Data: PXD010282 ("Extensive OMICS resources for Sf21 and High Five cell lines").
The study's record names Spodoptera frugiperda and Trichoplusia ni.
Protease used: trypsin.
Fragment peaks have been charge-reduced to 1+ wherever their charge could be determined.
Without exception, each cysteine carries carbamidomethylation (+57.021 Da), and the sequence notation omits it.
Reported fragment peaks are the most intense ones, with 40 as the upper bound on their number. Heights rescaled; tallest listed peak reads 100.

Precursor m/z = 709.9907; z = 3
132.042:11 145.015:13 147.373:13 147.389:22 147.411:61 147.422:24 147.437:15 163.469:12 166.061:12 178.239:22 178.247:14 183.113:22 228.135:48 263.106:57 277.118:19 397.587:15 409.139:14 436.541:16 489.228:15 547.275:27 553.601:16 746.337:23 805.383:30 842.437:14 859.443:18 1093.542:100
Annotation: 746.34 is y6, 1093.54 is y9 +PHI, 547.28 is y9^2+, 805.38 is y14^2+, 228.14 is b2 +LN
Call: LNMCSVNESPHIEGQQER
ID confidence: 0.90
Close rivals: none close
Molecular formula: C85H138N28O32S2
Mass error: +1.4 ppm
Backbone bonds with an ion: 4 of 17
Organism: Trichoplusia ni
Observed mass: 2126.950 Da
Order not fixed by the main ion series: L1-N2, M3-C4, S5-S9, P10-I12, E13-R18